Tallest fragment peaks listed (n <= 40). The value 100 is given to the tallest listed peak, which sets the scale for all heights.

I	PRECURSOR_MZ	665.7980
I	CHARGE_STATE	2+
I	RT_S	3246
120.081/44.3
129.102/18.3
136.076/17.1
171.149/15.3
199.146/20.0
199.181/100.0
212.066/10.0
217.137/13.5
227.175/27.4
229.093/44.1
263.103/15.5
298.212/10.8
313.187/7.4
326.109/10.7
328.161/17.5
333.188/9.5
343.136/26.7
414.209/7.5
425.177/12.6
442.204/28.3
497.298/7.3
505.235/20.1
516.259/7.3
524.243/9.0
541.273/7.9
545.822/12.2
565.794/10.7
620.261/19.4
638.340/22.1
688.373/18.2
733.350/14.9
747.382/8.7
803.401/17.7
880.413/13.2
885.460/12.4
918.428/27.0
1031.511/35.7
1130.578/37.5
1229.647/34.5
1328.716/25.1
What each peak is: y3 = 333.188, y5 = 505.235, y6 = 620.261, y7 = 733.350, y8 = 880.413, b2 = 263.103, imm(F) = 120.081
Putative peptide: FDSTFIN(deam)GDSAR, fairly confident
Elemental formula: C57H83N15O22
Error: -1.7 ppm
Matched intensity: 17%
Measured neutral mass: 1329.581 Da

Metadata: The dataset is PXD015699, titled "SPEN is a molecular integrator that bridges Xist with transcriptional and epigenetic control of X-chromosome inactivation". Species of origin: Mus musculus. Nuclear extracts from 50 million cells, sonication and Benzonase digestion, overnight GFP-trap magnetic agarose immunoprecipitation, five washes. Recorded for this sample: material: nuclear extract; extract: GFP-trap immunoprecipitate. Protein cleavage by trypsin. Acquisition details: instrument Q Exactive HF-X, fragmentation HCD.